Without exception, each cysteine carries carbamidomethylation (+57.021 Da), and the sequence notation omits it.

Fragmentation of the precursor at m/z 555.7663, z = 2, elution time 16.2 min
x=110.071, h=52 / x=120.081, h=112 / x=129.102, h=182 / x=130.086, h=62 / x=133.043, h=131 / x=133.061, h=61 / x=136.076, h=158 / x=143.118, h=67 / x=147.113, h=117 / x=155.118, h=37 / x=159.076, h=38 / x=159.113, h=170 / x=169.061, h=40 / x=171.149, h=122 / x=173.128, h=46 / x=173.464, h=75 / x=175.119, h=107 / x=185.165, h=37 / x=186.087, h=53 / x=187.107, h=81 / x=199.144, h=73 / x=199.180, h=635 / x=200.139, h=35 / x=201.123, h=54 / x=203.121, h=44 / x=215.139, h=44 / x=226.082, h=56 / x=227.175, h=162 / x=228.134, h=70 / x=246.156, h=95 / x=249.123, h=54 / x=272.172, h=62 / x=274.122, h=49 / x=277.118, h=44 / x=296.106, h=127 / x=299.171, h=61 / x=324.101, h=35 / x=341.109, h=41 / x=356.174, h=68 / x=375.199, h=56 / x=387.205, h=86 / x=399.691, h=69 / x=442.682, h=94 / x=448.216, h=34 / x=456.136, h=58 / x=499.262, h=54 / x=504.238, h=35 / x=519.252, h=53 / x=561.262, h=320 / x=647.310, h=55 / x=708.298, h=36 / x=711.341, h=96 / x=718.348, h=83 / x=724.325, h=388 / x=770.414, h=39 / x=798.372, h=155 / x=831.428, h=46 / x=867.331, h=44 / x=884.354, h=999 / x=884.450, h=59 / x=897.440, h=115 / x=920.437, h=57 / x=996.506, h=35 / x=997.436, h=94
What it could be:
- LICYGEEAR, 0.99
Mods: only the fixed ones
Formula: C47H75N13O16S
Error: +0.5 ppm
Intensity explained: 54%
Backbone bonds with an ion: 8 of 8
Precursor neutral mass: 1109.518 Da
Fragment assignments:
x=110.071, h=52, id=none / x=120.081, h=112, id=none / x=129.102, h=182, id=none / x=130.086, h=62, id=none / x=133.043, h=131, id=Imm-C(cam) / x=133.061, h=61, id=none / x=136.076, h=158, id=Imm-Y / x=143.118, h=67, id=none / x=147.113, h=117, id=none / x=155.118, h=37, id=none / x=159.076, h=38, id=none / x=159.113, h=170, id=none / x=169.061, h=40, id=none / x=171.149, h=122, id=none / x=173.128, h=46, id=none / x=173.464, h=75, id=none / x=175.119, h=107, id=y1 / x=185.165, h=37, id=none / x=186.087, h=53, id=none / x=187.107, h=81, id=none / x=199.144, h=73, id=none / x=199.180, h=635, id=a2 / x=200.139, h=35, id=none / x=201.123, h=54, id=none / x=203.121, h=44, id=none / x=215.139, h=44, id=none / x=226.082, h=56, id=none / x=227.175, h=162, id=b2 / x=228.134, h=70, id=none / x=246.156, h=95, id=y2 / x=249.123, h=54, id=none / x=272.172, h=62, id=none / x=274.122, h=49, id=internal IC / x=277.118, h=44, id=none / x=296.106, h=127, id=internal CY-CO / x=299.171, h=61, id=none / x=324.101, h=35, id=internal CY / x=341.109, h=41, id=none / x=356.174, h=68, id=none / x=375.199, h=56, id=y3 / x=387.205, h=86, id=b3 / x=399.691, h=69, id=none / x=442.682, h=94, id=y7^2 / x=448.216, h=34, id=none / x=456.136, h=58, id=none / x=499.262, h=54, id=none / x=504.238, h=35, id=y4 / x=519.252, h=53, id=none / x=561.262, h=320, id=y5 / x=647.310, h=55, id=none / x=708.298, h=36, id=none / x=711.341, h=96, id=none / x=718.348, h=83, id=none / x=724.325, h=388, id=y6 / x=770.414, h=39, id=none / x=798.372, h=155, id=none / x=831.428, h=46, id=none / x=867.331, h=44, id=y7-NH3 / x=884.354, h=999, id=y7 / x=884.450, h=59, id=none / x=897.440, h=115, id=none / x=920.437, h=57, id=none / x=996.506, h=35, id=none / x=997.436, h=94, id=y8

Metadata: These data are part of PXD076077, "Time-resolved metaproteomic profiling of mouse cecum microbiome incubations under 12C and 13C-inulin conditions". The sample was digested using trypsin. The measurements used Orbitrap Fusion as the mass spectrometer and HCD for fragmentation.